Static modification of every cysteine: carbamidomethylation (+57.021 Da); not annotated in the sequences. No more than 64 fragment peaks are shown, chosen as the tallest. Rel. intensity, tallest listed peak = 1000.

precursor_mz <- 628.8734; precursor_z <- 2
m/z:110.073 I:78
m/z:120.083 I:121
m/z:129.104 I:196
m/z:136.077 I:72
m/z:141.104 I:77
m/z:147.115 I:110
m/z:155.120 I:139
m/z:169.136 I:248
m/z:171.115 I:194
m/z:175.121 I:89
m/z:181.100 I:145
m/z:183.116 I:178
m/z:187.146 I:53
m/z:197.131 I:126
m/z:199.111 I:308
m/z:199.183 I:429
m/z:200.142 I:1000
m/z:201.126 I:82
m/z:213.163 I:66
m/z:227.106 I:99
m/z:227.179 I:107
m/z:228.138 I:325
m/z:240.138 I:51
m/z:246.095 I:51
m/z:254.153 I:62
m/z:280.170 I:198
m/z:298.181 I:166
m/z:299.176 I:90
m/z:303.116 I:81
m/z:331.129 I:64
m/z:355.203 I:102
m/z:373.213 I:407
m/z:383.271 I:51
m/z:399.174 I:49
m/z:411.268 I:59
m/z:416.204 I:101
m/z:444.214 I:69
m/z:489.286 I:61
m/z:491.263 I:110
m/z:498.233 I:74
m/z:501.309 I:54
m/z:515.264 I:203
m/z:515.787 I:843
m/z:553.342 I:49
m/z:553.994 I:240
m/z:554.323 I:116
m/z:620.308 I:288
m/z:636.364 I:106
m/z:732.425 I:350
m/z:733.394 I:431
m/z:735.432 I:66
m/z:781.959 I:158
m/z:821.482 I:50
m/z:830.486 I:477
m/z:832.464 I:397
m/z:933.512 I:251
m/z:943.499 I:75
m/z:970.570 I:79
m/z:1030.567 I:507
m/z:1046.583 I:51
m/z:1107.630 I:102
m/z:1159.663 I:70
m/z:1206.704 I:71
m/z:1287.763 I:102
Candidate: LIPTVIEQTSR
Confidence: secure
Not ruled out: none
Mods: none
Monoisotopic mass: 1255.7136 Da
Precursor error: +14.8 ppm
Cleavages seen: 7 of 10
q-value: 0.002
From protein: ATP-dependent Clp protease proteolytic subunit (clpP, A0A1D2LGV8)
Protein positions: 3-13
Protein's organism: Brochothrix thermosphacta
Neutral mass: 1255.732 Da
Peptide ends: one end was not made by the enzyme
Residues whose order the peaks leave open: Q8-S10
Fragment matches: 175.121 y1, 199.183 a2, 227.179 b2, 280.170 int(PTV-H2O), 298.181 int(PTV), 411.268 int(IPTV), 491.263 y4, 515.787 y9 2+, 620.308 y5, 733.394 y6, 832.464 y7, 933.512 y8, 1030.567 y9

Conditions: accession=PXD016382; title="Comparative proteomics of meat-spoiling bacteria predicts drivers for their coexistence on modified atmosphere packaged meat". Sample details: material: bacterial cells; medium: meat simulation medium; time: exponential growth phase. Digestion was done with trypsin. Mass spectrometer Q Exactive HF-X, fragmentation HCD.